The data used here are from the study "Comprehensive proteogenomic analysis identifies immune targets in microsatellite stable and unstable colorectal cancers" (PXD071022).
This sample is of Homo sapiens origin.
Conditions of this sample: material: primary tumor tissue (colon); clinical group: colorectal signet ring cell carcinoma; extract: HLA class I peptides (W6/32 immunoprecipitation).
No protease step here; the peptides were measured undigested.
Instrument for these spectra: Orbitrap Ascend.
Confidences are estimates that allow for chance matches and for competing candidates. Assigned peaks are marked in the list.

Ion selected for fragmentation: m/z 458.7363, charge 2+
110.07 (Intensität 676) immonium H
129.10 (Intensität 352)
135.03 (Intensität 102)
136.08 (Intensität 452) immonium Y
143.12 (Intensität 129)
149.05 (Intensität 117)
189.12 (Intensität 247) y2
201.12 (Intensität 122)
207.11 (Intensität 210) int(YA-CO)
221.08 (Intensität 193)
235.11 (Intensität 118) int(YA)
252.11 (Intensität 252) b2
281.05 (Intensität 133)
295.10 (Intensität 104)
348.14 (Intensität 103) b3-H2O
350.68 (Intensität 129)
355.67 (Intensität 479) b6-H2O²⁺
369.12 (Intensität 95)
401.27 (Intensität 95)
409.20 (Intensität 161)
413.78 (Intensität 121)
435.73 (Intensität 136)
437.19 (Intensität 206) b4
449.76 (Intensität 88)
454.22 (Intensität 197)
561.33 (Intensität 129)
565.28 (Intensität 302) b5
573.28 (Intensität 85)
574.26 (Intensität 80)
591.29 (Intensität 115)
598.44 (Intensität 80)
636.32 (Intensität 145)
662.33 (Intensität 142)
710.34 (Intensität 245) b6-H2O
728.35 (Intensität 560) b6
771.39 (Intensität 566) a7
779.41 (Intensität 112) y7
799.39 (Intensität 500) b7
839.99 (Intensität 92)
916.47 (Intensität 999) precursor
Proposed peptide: HNNAKYAV (secure)
Mass error: +1.9 ppm | Explained intensity: 66% | Taxon: Homo sapiens | Observed mass: 915.458 Da | Order not fixed by the main ion series: N3-A4